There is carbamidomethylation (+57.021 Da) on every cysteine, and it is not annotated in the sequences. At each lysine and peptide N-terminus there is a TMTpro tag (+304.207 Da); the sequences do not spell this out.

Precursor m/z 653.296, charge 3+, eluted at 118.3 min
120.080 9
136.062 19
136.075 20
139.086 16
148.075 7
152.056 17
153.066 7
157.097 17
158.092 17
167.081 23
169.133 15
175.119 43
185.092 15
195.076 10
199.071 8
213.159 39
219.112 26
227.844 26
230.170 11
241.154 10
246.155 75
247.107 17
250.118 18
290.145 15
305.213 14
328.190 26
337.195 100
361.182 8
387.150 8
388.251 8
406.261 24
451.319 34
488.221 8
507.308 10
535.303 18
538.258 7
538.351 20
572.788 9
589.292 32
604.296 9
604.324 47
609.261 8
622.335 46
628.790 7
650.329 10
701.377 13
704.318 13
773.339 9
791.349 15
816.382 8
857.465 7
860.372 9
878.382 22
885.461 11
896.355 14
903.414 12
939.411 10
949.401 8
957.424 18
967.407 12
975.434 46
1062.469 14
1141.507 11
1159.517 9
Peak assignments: 175.119: y1 +R; 246.155: y2 +A; 361.182: y3 +D; 589.292: y5 +VE; 704.318: y6 +D; 791.349: y7 +S; 878.382: y8 +S; 975.434: y9 +P; 488.221: y9++; 1062.469: y10 +S; 1159.517: y11 +P; 628.790: y12++ +P; 406.261: b1 +T; 535.303: b2 +E; 158.092: y1-NH3; 773.339: y7-H2O; 860.372: y8-H2O; 957.424: y9-H2O; 1141.507: y11-H2O; 604.324: b3-H3PO4; 701.377: b4-H3PO4; 885.461: b6-H3PO4; 507.308: a2; 157.097: internal PS-CO; 167.081: internal PS-H2O; 185.092: internal PS; 387.150: internal PSSD; 305.213: whole tag
Proposed sequence: TES[Phospho]PPSPSSDVEDAR
Probability correct: 0.80
Not ruled out: TESPPS[Phospho]PSSDVEDAR (prob. 0.15)
The fragments leave the site open.
Protein: Leucine zipper putative tumor suppressor 2 (LZTS2, Q9BRK4)
Protein positions: 97-111
Organism: Homo sapiens
Precursor neutral mass: 1956.866 Da

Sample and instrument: The sample derives from Homo sapiens. Recorded for this sample: method: TMTpro 18-plex, Orbitrap HCD MS2. Proteins were proteolysed with trypsin. Peptide fragmentation: HCD.